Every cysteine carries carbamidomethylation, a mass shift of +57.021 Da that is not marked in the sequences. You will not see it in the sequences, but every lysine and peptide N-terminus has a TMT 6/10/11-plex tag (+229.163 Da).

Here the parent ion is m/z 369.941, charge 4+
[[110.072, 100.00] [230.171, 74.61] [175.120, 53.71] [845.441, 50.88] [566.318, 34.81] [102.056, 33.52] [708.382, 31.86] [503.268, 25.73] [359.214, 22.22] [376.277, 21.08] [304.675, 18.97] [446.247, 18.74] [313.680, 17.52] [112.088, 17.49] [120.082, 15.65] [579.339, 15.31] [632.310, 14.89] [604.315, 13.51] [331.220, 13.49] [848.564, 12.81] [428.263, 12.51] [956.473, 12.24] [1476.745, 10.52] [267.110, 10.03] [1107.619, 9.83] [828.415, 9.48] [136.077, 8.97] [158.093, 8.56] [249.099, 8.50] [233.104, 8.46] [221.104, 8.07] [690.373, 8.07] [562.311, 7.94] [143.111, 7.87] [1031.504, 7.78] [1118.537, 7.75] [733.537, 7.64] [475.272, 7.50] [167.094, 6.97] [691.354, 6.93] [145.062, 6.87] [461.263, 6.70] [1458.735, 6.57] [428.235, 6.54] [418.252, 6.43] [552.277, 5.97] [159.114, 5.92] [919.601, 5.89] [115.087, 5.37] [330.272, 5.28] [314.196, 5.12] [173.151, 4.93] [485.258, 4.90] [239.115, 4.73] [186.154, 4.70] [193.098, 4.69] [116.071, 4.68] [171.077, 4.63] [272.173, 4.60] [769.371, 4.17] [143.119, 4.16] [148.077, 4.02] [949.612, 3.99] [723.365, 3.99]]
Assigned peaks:
mz,ion
102.056,imm E
110.072,imm H
112.088,imm R-NH3
120.082,imm F
145.062,internal SG
158.093,y1-NH3
175.120,y1
230.171,intact tag
239.115,internal EH-CO
249.099,internal EH-H2O
267.110,internal EH
314.196,y2-NH3
331.220,y2
359.214,b1
418.252,a2
428.235,b2-H2O
446.247,b2
461.263,y3-NH3
475.272,a3
485.258,b3-H2O
503.268,b3
562.311,y4-NH3
579.339,y4
604.315,a4
632.310,b4
690.373,y5-H2O
691.354,y5-NH3
708.382,y5
769.371,b5
828.415,y6-NH3
845.441,y6
956.473,y7-H2O
1031.504,y8
1118.537,y9
1476.745,precursor
Peptide candidates:
1. ESGEHETFRR (prob. 0.99)
Modified residues: only the fixed ones; Monoisotopic mass: 1475.7320 Da; Intensity explained: 72%; Backbone bonds with an ion: 8 of 9; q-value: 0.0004; Protein match: Transcription termination/antitermination protein NusA (nusA, Q0K9B8); Protein positions: 52-61; Residues the ladder does not order: T7-F8

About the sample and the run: Biological source: Cupriavidus necator H16. The study examines how Cupriavidus necator H16 responds to nitrogen limitation, which induces PHA bioplastic production. Cells were grown 48 h in minimal gluconate medium with full or limited ammonium. They were compared by expression proteomics and by TMT-labelled thermal proteome profiling of intact cells across a heat gradient. The sample: strain: H16; material: cells. The protease used was trypsin. The instrument used was Q Exactive. Fragment peaks have been charge-reduced to 1+ wherever their charge could be determined.